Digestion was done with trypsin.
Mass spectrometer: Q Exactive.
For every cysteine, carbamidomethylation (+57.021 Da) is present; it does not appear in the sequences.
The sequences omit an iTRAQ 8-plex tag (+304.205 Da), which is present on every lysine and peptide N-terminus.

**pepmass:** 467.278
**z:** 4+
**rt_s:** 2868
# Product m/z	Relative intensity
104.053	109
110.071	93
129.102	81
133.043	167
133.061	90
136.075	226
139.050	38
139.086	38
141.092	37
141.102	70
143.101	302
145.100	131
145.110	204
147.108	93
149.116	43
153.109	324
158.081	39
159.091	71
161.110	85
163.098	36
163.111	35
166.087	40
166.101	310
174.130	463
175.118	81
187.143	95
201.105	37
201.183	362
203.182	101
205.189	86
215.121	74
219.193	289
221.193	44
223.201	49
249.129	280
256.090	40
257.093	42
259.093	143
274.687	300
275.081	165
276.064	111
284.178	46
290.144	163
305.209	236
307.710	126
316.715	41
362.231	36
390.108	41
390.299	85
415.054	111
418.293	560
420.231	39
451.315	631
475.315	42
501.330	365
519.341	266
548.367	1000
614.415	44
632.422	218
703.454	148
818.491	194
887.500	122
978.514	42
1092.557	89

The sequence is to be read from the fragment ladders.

Taking the precursor at m/z 467.278 with its charge of 4+, we get a neutral mass of 1865.083 Da.

The b series is read from the N-terminus and starts from a proton (1.007):
b1 418.293: +417.286 = L/I with the terminal +304.21
b2 519.341: +101.048 = T
b3 632.422: +113.081 = L/I
b4 703.454: +71.032 = A
b5 818.491: +115.037 = D
b6 978.514: +160.023 = C(+57.02)
b7 1092.557: +114.043 = N
Remainder from the last b ion to MH+ minus water: 755.52 = a stretch of undetermined residues

So far the sequence reads LTLADCN[gap 755.52], with masses in place of the unread parts. Each L may be isoleucine.

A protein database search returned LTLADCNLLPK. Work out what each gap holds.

LLPK(itraq8) weighs 755.521, for the gap of 755.52.
The peptide's calculated mass is 1865.091 Da.

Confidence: 0.99
Fragment annotation: immonium C(cam) 133.043; y2++ 274.687; whole tag 305.209; DCN internal 390.108; a1 390.299; b1 418.293; y1 451.315; b2-H2O 501.330; b2 519.341; y2 548.367; b3-H2O 614.415; b3 632.422; b4 703.454; b5 818.491; b6 978.514; b7 1092.557